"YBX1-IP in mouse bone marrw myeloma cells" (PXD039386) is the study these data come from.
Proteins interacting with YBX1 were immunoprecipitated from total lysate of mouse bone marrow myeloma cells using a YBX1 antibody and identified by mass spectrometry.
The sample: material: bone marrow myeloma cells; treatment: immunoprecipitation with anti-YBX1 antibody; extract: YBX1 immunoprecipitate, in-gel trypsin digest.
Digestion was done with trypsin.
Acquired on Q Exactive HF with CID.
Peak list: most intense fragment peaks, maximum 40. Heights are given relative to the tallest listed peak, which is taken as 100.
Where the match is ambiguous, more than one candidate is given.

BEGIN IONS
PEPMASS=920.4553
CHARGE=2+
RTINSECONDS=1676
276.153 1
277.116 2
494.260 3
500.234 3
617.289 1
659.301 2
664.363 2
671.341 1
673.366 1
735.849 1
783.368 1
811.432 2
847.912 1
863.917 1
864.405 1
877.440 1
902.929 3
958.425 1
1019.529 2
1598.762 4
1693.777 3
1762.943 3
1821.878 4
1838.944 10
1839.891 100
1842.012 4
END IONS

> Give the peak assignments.
276.153 y2 +EK
494.260 y4 +FA
664.363 y6 +GI
811.432 y7 +F
1019.529 y9 +HA
1598.762 y14
863.917 y15++ +Q
500.234 b4
958.425 b8
617.289 b11++ +AFG
1693.777 b15
1839.891 precursor

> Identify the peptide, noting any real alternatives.
LQEEASYHAFGIFAEK
Confidence: 99%

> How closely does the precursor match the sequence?
Against the calculated m/z of 920.4492, the error is +6.6 ppm.

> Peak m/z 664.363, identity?
The identity of the m/z 664.363 peak is y6: the last 6 residues (GIFAEK), charge 1+.